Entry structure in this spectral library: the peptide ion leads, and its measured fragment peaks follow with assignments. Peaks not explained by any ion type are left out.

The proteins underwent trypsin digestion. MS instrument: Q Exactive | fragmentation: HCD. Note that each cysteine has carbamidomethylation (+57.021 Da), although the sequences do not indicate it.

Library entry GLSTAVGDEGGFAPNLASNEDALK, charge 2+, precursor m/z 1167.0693
120.081	3	imm. F
129.102	6	y1-H2O
130.086	3	y1-NH3
143.117	14	a2
147.112	8	y1
171.112	12	b2
173.092	3	int(TA)
212.102	5	int(PN)
228.134	5	int(NL)
240.133	7	b3-H2O
242.113	10	int(STA-H2O)
258.143	3	b3
260.123	5	int(STA)
260.196	2	y2
272.124	3	int(VGD)
313.223	3	y3-H2O
325.185	9	int(PNL)
331.233	7	y3
341.181	13	b4-H2O
343.160	2	int(AVGD)
359.119	5	int(NED)
359.192	6	b4
396.224	7	int(APNL)
402.236	9	a5
412.217	15	b5-H2O
430.229	15	b5
446.259	8	y4
501.301	3	a6
511.286	6	b6-H2O
529.296	7	b6
575.303	7	y5
689.347	12	y6
776.375	37	y7
812.377	2	b9-H2O
847.414	28	y8
887.406	2	b10
960.495	11	y9
1073.474	2	b12-H2O
1153.575	6	y11-H2O
1154.562	7	y11-NH3
1171.593	100	y11
1224.618	2	y12-H2O
1242.629	38	y12
1389.705	10	y13
1446.723	11	y14
1503.742	17	y15
1615.742	2	y16-NH3
1804.822	17	y18
Confidence: confident